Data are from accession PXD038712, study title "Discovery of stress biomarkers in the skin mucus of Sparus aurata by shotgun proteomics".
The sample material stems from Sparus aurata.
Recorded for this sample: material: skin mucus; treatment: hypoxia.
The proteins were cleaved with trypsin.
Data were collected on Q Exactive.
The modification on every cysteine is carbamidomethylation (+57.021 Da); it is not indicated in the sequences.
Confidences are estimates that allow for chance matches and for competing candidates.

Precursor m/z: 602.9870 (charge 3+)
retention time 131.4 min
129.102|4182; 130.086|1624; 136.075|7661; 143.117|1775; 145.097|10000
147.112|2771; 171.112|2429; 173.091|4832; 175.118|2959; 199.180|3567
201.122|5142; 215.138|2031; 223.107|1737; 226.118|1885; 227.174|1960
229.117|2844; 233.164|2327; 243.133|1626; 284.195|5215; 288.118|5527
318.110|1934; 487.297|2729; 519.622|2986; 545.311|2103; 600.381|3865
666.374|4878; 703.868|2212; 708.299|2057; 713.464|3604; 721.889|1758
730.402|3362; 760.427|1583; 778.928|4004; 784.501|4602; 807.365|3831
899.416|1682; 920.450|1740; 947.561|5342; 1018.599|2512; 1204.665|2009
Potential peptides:
  TADIMADAAYAILSRPK: very strong
Molecular formula: C79H131N21O25S; Calculated mass: 1805.9346 Da; Organism: Sparus aurata; Order taken from the database: T1-A2, M5-A6, D7-A8, S14-P16
Peak labels:
147.112: y1
487.297: y4
600.381: y5
713.464: y6
784.501: y7
947.561: y8
1018.599: y9
1204.665: y11
703.868: y13 2+
173.091: b2
288.118: b3
129.102: y1-H2O
130.086: y1-NH3
145.097: a2
199.180: int. IL-CO
201.122: int. LS
227.174: int. IL
229.117: int. DI
318.110: int. MAD
136.075: imm(Y)